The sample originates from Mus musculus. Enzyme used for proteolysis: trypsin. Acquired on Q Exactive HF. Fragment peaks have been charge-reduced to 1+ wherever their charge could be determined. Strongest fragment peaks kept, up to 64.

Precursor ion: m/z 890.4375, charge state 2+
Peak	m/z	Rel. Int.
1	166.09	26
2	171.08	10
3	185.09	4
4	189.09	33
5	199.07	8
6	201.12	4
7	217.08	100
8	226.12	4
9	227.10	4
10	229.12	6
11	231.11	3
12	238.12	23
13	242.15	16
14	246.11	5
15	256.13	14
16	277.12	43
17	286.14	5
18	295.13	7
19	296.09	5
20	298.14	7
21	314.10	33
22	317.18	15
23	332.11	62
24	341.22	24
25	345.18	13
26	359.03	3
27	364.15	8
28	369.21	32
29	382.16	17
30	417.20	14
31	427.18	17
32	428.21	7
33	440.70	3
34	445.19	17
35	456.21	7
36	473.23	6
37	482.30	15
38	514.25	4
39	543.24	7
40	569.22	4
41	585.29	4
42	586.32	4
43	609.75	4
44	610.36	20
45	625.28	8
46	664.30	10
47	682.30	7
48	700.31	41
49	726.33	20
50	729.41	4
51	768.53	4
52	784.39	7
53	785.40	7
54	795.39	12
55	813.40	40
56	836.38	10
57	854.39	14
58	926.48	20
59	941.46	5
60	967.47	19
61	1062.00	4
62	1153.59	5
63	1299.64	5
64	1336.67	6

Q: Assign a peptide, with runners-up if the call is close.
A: ESDLPSAILQTSGVSEF (0.99)

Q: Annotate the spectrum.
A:
166.09,y_1
185.09,int(PS)
189.09,a_2
199.07,b_2-18
201.12,int(DL-28)
217.08,b_2
229.12,int(DL)
238.12,int(PSA-18)
242.15,int(LQ)
246.11,int(TSG)
256.13,int(PSA)
277.12,y_2-18
295.13,y_2
314.10,b_3-18
332.11,b_3
345.18,int(TSGV)
364.15,y_3-18
369.21,int(LPSA)
382.16,y_3
417.20,a_4
427.18,b_4-18
445.19,b_4
482.30,int(PSAIL)
610.36,int(PSAILQ)
625.28,y_6
682.30,b_7-18
700.31,b_7
726.33,y_7
785.40,a_8
795.39,b_8-18
813.40,b_8
836.38,y_8-18
854.39,y_8
926.48,b_9
967.47,y_9
1299.64,b_13

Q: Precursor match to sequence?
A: The m/z should be 890.4360 in theory, so the error is +1.7 ppm.